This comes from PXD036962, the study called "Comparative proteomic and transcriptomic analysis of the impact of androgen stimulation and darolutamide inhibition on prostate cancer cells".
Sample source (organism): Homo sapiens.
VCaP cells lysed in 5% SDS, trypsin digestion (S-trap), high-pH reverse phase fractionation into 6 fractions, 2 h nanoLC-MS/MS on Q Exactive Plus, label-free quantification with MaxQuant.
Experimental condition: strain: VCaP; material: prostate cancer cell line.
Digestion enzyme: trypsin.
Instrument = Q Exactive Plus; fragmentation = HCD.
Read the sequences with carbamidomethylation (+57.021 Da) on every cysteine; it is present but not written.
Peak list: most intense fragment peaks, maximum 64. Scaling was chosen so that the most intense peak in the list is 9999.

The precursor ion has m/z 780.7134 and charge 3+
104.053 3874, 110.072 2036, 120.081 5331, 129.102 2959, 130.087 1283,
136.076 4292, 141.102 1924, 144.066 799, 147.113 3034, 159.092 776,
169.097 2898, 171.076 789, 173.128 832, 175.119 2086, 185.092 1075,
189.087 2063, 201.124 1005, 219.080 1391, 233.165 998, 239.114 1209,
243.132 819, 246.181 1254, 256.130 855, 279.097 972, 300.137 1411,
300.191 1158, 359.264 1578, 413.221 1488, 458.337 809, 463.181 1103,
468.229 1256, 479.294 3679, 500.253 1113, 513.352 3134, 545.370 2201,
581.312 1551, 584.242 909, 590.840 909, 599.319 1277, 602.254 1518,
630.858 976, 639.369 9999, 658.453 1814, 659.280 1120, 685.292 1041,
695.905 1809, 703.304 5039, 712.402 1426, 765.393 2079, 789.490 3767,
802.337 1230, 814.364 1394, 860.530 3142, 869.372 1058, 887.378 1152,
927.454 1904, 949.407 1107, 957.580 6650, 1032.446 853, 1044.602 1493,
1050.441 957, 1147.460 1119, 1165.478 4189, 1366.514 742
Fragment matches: immonium M (104.053), immonium H (110.072), immonium F (120.081), y1-H2O (129.102), y1-NH3 (130.087), immonium Y (136.076), int PA-CO (141.102), y1 (147.113), int PA (169.097), int LS-CO (173.128), int PS (185.092), a2 (189.087), int LS (201.124), int MS (219.080), int TH (239.114), y2 (246.181), int SPA (256.130), int YD (279.097), int PAM (300.137), int LSV (300.191), y3 (359.264), int PAML (413.221), y4 (458.337), int PSYD (463.181), y9++ (479.294), int PAMLS (500.253), y5 (545.370), b5-H2O (584.242), int PAMLSV (599.319), b5 (602.254), y6 (658.453), b6-H2O (685.292), b6 (703.304), y7 (789.490), y8 (860.530), b8-H2O (869.372), b8 (887.378), y9 (957.580), b9-H2O (1032.446), y10 (1044.602), b9 (1050.441), b10-H2O (1147.460), b10 (1165.478)
Proposed sequence: DTFTHTPSYDMSPAMLSVLVK
P(correct): 99%
Alternative assignments: none
Modified residues: none
Molecular formula: C104H162N24O33S2
Monoisotopic mass: 2339.1178 Da
Matched intensity: 71%
Source protein: Rhophilin-2 (RHPN2, Q8IUC4)
Residues: 261-281
Observed mass: 2339.118 Da